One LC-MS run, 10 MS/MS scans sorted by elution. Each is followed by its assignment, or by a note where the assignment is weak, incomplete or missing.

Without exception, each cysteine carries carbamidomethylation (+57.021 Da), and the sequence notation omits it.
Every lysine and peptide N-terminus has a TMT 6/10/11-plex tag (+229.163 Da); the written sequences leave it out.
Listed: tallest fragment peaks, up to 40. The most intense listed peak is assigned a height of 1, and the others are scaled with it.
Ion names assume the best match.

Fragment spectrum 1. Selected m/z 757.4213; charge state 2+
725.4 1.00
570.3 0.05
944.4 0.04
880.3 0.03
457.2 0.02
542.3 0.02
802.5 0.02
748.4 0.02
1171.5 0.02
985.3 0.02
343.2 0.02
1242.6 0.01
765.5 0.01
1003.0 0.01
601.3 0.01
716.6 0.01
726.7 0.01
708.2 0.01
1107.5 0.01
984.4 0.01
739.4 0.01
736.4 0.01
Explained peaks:
- 944.4: y8
- 343.2: b1
- 457.2: b2
- 570.3: b3
- 1242.6: b9
- 542.3: a3
- 748.4: precursor-H2O++
Assignment: LNIPM(ox)SQVNPR [fairly high]
PTMs: oxidation on M5; Theoretical neutral mass: 1512.8285 Da; Precursor error: -0.3 ppm

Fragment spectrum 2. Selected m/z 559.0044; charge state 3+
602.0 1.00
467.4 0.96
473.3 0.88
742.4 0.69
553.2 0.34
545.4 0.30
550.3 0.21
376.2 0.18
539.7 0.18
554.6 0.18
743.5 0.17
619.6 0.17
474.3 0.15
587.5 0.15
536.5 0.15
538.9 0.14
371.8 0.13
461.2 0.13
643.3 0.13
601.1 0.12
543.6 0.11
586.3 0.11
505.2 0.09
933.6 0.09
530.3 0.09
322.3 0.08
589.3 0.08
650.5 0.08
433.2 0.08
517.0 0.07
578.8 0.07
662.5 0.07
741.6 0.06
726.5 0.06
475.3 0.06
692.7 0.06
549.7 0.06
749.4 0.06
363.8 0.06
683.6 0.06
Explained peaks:
- 376.2: y1
- 473.3: y2
- 586.3: y3
- 749.4: y4
- 933.6: y6
- 467.4: y6++
- 517.0: y7++
- 643.3: b3
- 322.3: b3++
- 742.4: b4
- 371.8: b4++
- 545.4: b7++
- 602.0: b8++
- 650.5: b9++
- 536.5: b7-H2O++
- 553.2: precursor-H2O+++
- 474.3: y2 isotope
- 743.5: b4 isotope
Assignment: LYHVPSYLPK [high]
PTMs: only the fixed ones; Theoretical neutral mass: 1673.9911 Da; Precursor error: +0.2 ppm

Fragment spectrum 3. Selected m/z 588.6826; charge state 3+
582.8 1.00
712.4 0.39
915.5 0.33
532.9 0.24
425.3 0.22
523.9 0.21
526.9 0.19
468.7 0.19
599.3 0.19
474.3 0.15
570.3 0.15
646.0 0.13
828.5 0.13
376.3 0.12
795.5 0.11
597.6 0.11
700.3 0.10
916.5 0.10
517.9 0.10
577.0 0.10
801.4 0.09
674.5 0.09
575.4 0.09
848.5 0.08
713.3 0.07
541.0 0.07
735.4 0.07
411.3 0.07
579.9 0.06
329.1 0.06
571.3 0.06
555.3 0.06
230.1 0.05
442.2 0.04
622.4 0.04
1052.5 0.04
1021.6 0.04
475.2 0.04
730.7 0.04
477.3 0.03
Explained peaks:
- 474.3: y4
- 700.3: y6
- 828.5: y7
- 915.5: y8
- 1052.5: y9
- 526.9: y9++
- 599.3: b4
- 712.4: b5
- 425.3: b6++
- 468.7: b7++
- 532.9: b8++
- 646.0: b10++
- 674.5: b11++
- 795.5: b13++
- 570.3: y5-NH3
- 517.9: y9-H2O++
- 523.9: b8-H2O++
- 582.8: precursor-H2O+++
- 475.2: y4 isotope
- 571.3: y5-NH3 isotope
- 713.3: b5 isotope
- 916.5: y8 isotope
Assignment: ALANIHSQLLGLER [high]
PTMs: only the fixed ones; Theoretical neutral mass: 1763.0257 Da; Precursor error: +0.2 ppm

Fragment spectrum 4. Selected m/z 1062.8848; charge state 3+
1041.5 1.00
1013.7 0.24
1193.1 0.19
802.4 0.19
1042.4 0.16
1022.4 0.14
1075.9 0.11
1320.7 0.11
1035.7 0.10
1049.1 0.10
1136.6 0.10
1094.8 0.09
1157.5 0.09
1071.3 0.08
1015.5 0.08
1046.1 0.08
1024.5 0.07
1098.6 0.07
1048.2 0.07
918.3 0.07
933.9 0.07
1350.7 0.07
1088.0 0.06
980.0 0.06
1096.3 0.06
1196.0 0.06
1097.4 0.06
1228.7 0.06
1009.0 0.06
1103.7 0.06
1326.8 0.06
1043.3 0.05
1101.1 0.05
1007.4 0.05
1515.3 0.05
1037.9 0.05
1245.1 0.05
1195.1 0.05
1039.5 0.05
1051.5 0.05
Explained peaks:
- 802.4: y7
- 1157.5: y11
- 1228.7: y12
- 933.9: y17++
- 1320.7: b11
- 980.0: b16++
- 1015.5: b17++
- 1101.1: b19++
- 1136.6: b20++
- 1193.1: b21++
Assignment: GPHLVQSDGTVPFWAHAGNAIPSSDQIR [low]

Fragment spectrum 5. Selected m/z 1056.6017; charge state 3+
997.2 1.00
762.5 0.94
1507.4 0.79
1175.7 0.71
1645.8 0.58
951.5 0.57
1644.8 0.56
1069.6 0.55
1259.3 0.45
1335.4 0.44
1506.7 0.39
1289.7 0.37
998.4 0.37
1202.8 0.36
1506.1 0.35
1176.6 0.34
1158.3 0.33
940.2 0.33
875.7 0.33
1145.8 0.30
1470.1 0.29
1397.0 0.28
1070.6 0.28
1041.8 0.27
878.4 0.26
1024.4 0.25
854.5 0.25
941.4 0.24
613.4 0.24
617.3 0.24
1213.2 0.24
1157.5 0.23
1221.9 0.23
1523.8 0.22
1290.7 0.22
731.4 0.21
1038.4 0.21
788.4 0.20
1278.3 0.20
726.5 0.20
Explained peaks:
- 878.4: y5
- 1175.7: y8
- 1289.7: y9
- 1644.8: y12
- 1157.5: y17++
- 1221.9: y18++
- 1278.3: y19++
- 1335.4: y20++
- 613.4: b4
- 726.5: b5
- 854.5: b6
- 1069.6: b9
- 1523.8: b11
- 762.5: b11++
- 875.7: b13++
- 940.2: b14++
- 997.2: b15++
- 1145.8: b18++
- 1202.8: b19++
- 1259.3: b20++
- 1397.0: b22++
- 1070.6: b9 isotope
- 1176.6: y8 isotope
- 1290.7: y9 isotope
- 1645.8: y12 isotope
Assignment: GLVNLQSGAPKPEENPSLNIQFK [high]
PTMs: only the fixed ones; Theoretical neutral mass: 3166.7959 Da; Precursor error: -4.0 ppm

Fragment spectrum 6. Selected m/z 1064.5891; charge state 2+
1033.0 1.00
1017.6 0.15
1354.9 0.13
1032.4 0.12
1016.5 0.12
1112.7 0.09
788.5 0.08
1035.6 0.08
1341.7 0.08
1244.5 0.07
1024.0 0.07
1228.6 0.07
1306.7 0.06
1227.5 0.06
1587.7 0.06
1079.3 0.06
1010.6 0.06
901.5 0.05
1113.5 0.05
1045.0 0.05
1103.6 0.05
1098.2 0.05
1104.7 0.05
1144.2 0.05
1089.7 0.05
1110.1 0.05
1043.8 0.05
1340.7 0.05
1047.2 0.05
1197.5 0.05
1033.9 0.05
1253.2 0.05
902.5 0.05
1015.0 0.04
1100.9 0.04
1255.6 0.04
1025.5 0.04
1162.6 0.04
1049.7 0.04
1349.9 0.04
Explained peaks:
- 1025.5: y8
- 1112.7: y9
- 1227.5: y10
- 1340.7: y11
- 788.5: b5
- 901.5: b6
- 1016.5: b7
- 1103.6: b8
- 1113.5: y9 isotope
Assignment: NVVFVLDSSASM(ox)VGTK [fairly high]
PTMs: oxidation on M12; Theoretical neutral mass: 2127.1651 Da; Precursor error: -0.7 ppm

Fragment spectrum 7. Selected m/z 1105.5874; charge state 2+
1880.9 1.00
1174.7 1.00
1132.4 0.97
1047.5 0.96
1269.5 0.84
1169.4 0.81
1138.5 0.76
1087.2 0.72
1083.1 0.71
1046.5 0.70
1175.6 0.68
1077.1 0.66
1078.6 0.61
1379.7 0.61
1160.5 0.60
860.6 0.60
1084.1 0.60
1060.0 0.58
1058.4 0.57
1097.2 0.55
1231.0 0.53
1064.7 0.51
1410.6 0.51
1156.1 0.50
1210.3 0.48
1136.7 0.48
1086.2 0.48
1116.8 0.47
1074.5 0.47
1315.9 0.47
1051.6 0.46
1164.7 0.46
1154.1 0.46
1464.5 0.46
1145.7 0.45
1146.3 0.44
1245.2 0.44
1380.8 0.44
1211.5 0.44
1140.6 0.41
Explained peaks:
- 860.6: y5
- 1046.5: y7
- 1051.6: b7
- 1164.7: b8
Assignment: TPNCVSYLGELGQWK [low]

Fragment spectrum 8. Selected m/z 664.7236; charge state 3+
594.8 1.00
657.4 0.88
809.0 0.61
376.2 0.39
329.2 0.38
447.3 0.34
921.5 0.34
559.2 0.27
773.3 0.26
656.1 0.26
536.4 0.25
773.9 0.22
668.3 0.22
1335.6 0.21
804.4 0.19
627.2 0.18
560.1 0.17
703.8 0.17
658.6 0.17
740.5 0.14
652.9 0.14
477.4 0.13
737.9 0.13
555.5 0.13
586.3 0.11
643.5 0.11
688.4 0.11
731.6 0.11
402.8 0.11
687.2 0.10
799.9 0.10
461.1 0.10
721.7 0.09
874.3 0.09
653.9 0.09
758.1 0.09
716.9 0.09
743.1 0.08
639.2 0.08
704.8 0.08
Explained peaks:
- 376.2: y1
- 447.3: y2
- 657.4: y4
- 329.2: y4++
- 804.4: y5
- 402.8: y5++
- 536.4: y8++
- 921.5: b6
- 559.2: b8++
- 594.8: b9++
- 1335.6: b10
- 668.3: b10++
- 716.9: b11++
- 773.3: b12++
- 809.0: b13++
- 799.9: b13-H2O++
- 658.6: y4 isotope
Assignment: EVSQFTPVAFPIAK [fairly high]
PTMs: only the fixed ones; Theoretical neutral mass: 1991.1497 Da; Precursor error: -0.4 ppm

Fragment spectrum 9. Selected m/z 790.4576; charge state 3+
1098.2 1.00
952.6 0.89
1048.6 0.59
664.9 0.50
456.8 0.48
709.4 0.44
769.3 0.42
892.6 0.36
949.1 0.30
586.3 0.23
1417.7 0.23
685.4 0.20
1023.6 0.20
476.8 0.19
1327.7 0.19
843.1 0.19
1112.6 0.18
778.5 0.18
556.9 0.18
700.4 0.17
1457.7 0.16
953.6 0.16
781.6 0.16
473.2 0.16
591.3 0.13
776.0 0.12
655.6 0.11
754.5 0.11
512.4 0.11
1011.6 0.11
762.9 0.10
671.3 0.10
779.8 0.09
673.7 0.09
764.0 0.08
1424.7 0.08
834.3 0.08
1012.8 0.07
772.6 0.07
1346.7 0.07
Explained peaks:
- 473.2: y4
- 586.3: y5
- 685.4: y6
- 952.6: y9
- 476.8: y9++
- 1023.6: y10
- 512.4: y10++
- 1011.6: b7
- 1112.6: b8
- 556.9: b8++
- 1346.7: b10
- 673.7: b10++
- 1417.7: b11
- 709.4: b11++
- 843.1: b14++
- 892.6: b15++
- 949.1: b16++
- 1048.6: b18++
- 1098.2: b19++
- 664.9: b10-H2O++
- 700.4: b11-H2O++
- 953.6: y9 isotope
Assignment: LALQQDLTSM(ox)APGLVIQAVR [fairly high]
PTMs: oxidation on M10; Theoretical neutral mass: 2368.3351 Da; Precursor error: +6.7 ppm

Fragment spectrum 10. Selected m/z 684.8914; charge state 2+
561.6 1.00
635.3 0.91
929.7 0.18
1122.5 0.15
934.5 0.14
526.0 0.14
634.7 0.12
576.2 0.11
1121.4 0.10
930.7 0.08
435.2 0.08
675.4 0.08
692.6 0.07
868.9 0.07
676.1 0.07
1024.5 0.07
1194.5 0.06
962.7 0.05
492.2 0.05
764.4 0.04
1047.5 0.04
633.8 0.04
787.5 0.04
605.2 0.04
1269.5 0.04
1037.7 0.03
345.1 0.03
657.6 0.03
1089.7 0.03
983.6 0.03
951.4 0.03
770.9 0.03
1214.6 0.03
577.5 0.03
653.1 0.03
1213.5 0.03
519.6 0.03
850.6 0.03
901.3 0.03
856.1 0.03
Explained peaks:
- 435.2: y3
- 764.4: y6
- 1024.5: y8
- 345.1: b1
- 492.2: b2
- 605.2: b3
- 934.5: b6
- 1047.5: b7
- 1194.5: b8
- 787.5: b5-H2O
Assignment: DFLSIELFR [fairly high]
PTMs: only the fixed ones; Theoretical neutral mass: 1367.7652 Da; Precursor error: +2.2 ppm

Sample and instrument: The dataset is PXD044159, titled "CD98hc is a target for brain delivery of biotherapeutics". Sample species: Homo sapiens. The study engineers an Fc-based transport vehicle binding CD98hc (SLC3A2) to carry antibodies across the blood-brain barrier, and characterises its kinetics and biodistribution in knock-in mice and cynomolgus monkeys. These runs are TMT-multiplexed proteomics of isolated brain vessels (capillaries), likely used to profile membrane transporter targets such as CD98hc at the blood-brain barrier. The runs are two TMT sets, each split into 8 high-pH fractions. Enzyme: trypsin. Acquisition: CID on Orbitrap Fusion. Fragment tolerance: 0.5 m/z.